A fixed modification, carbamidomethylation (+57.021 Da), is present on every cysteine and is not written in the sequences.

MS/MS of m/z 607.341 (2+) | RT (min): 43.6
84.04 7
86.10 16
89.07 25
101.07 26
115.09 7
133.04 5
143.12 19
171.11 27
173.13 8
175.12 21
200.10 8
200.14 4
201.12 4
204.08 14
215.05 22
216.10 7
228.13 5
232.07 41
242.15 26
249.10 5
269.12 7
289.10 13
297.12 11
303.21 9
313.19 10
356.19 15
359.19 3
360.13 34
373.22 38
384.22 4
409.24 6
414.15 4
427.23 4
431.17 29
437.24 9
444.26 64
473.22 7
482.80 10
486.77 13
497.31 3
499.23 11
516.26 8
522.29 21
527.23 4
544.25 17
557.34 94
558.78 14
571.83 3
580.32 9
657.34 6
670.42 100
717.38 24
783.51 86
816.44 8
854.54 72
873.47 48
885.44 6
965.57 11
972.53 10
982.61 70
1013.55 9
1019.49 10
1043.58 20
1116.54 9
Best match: ACQALILAPTR, 0.99
PTMs: only the fixed ones; Elemental formula: C52H92N16O15S; Share of listed intensity explained: 66%; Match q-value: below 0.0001; Species: Sordaria macrospora; Observed mass: 1212.667 Da; Order not fixed by the main ion series: P9-T10
Peaks accounted for:
  84.04 Q-NH3 immonium
  86.10 L/I immonium
  101.07 Q immonium
  133.04 C(cam) immonium
  175.12 y1+
  200.10 QA internal
  204.08 a2+
  232.07 b2+
  289.10 CQ internal
  313.19 QAL internal
  356.19 y3-NH3+
  360.13 b3+
  373.22 y3+
  414.15 b4-NH3+
  427.23 y4-NH3+
  431.17 b4+
  444.26 y4+
  473.22 CQAL internal
  482.80 y9-H2O++
  516.26 a5+
  527.23 b5-NH3+
  544.25 b5+
  557.34 y5+
  571.83 y10++
  657.34 b6+
  670.42 y6+
  783.51 y7+
  854.54 y8+
  965.57 y9-NH3+
  982.61 y9+

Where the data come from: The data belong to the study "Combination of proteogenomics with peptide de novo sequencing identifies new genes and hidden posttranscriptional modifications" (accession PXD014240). Sample source (organism): Sordaria macrospora. Experimental condition: strain: R19027 (wild type); genotype: wild type; genome: PRJNA391581; material: mycelium; time: 7 days; medium: BMM liquid medium; method: trypsin digestion, pH 8. The protease used was trypsin.